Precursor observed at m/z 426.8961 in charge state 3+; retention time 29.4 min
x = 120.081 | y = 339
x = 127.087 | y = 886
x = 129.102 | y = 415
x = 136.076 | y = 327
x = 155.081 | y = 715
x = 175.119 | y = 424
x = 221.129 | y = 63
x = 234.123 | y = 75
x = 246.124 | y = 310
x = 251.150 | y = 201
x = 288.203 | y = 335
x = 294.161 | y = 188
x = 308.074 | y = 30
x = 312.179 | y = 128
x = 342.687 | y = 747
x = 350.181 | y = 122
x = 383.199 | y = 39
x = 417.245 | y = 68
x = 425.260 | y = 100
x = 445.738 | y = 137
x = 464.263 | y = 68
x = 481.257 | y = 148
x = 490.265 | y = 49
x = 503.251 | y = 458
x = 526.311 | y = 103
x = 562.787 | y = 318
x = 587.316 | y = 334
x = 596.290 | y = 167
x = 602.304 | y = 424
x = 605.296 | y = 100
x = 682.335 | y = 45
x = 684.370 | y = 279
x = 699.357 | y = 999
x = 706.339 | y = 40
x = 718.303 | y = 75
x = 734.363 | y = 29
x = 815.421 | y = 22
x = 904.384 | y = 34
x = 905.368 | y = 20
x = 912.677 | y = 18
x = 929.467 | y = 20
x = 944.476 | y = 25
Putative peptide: LHVNMGTTLHR
Match confidence: 0.99
Also possible: none found
Molecular formula: C54H91N19O15S
Calculated mass: 1277.6663 Da
Share of listed intensity explained: 11%
Backbone bonds with an ion: 7 of 10
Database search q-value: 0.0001
Protein: Protein virilizer homolog (Virma, A2AIV2)
Precursor neutral mass: 1277.666 Da
Residues the ladder does not order: L1-H2, M5-T7
Marked peaks:
x = 120.081 | y = 339 | assignment = ?
x = 127.087 | y = 886 | assignment = ?
x = 129.102 | y = 415 | assignment = ?
x = 136.076 | y = 327 | assignment = ?
x = 155.081 | y = 715 | assignment = ?
x = 175.119 | y = 424 | assignment = y1
x = 221.129 | y = 63 | assignment = ?
x = 234.123 | y = 75 | assignment = ?
x = 246.124 | y = 310 | assignment = ?
x = 251.150 | y = 201 | assignment = b2
x = 288.203 | y = 335 | assignment = ?
x = 294.161 | y = 188 | assignment = ?
x = 308.074 | y = 30 | assignment = ?
x = 312.179 | y = 128 | assignment = y2
x = 342.687 | y = 747 | assignment = ?
x = 350.181 | y = 122 | assignment = ?
x = 383.199 | y = 39 | assignment = ?
x = 417.245 | y = 68 | assignment = ?
x = 425.260 | y = 100 | assignment = y3
x = 445.738 | y = 137 | assignment = ?
x = 464.263 | y = 68 | assignment = b4
x = 481.257 | y = 148 | assignment = ?
x = 490.265 | y = 49 | assignment = ?
x = 503.251 | y = 458 | assignment = ?
x = 526.311 | y = 103 | assignment = y4
x = 562.787 | y = 318 | assignment = ?
x = 587.316 | y = 334 | assignment = ?
x = 596.290 | y = 167 | assignment = ?
x = 602.304 | y = 424 | assignment = ?
x = 605.296 | y = 100 | assignment = ?
x = 682.335 | y = 45 | assignment = ?
x = 684.370 | y = 279 | assignment = ?
x = 699.357 | y = 999 | assignment = ?
x = 706.339 | y = 40 | assignment = ?
x = 718.303 | y = 75 | assignment = ?
x = 734.363 | y = 29 | assignment = ?
x = 815.421 | y = 22 | assignment = y7
x = 904.384 | y = 34 | assignment = ?
x = 905.368 | y = 20 | assignment = ?
x = 912.677 | y = 18 | assignment = ?
x = 929.467 | y = 20 | assignment = y8
x = 944.476 | y = 25 | assignment = ?

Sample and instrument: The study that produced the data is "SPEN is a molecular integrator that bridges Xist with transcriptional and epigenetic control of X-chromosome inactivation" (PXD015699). This one is from Mus musculus. Recorded for this sample: material: nuclear extract; extract: GFP-trap immunoprecipitate. The peptides result from digestion with trypsin. Mass spectrometer: Q Exactive HF-X. Fragmentation method: HCD.